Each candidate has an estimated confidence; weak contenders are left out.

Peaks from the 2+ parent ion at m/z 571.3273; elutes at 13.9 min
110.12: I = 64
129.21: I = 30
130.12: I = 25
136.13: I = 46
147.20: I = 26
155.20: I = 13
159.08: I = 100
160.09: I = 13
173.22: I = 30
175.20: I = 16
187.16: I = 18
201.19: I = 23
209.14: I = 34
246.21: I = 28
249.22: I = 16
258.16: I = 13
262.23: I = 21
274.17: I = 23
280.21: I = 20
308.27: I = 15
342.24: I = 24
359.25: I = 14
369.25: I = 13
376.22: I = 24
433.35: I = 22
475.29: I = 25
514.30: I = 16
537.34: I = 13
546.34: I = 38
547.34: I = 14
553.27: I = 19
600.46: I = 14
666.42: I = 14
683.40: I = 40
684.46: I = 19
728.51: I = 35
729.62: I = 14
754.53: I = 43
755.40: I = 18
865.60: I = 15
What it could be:
1) YLHQQLLAR (confidence 99%)
Modifications: none
Chemical formula: C52H84N16O13
Calculated monoisotopic mass: 1140.6404 Da
Error: -0.3 ppm
Intensity explained: 26%
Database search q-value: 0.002
Protein: Hexamerin 110 (Hex110, A0A7M6UMR7)
Protein positions: 278-286
Taxon: Apis mellifera
Measured neutral mass: 1140.640 Da
Termini: one end was not made by the enzyme
Fragment assignments:
110.12: I = 64 H immonium
129.21: I = 30 n/a
130.12: I = 25 n/a
136.13: I = 46 n/a
147.20: I = 26 n/a
155.20: I = 13 n/a
159.08: I = 100 n/a
160.09: I = 13 n/a
173.22: I = 30 n/a
175.20: I = 16 y(1)
187.16: I = 18 n/a
201.19: I = 23 n/a
209.14: I = 34 n/a
246.21: I = 28 y(2)
249.22: I = 16 a(2)
258.16: I = 13 n/a
262.23: I = 21 n/a
274.17: I = 23 n/a
280.21: I = 20 n/a
308.27: I = 15 n/a
342.24: I = 24 y(3)-NH3
359.25: I = 14 y(3)
369.25: I = 13 n/a
376.22: I = 24 n/a
433.35: I = 22 y(7)++
475.29: I = 25 n/a
514.30: I = 16 n/a
537.34: I = 13 n/a
546.34: I = 38 n/a
547.34: I = 14 n/a
553.27: I = 19 n/a
600.46: I = 14 y(5)
666.42: I = 14 n/a
683.40: I = 40 n/a
684.46: I = 19 n/a
728.51: I = 35 y(6)
729.62: I = 14 y(6) M+1
754.53: I = 43 n/a
755.40: I = 18 n/a
865.60: I = 15 y(7)

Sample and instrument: The sample was taken from Apis mellifera. Sample conditions: material: hemocytes; extract: cell-surface tryptic shaving peptides. For digestion, trypsin was used. Spectra from Orbitrap Exploris 240, fragmentation method HCD. Fragment m/z values are accurate only to about 0.5.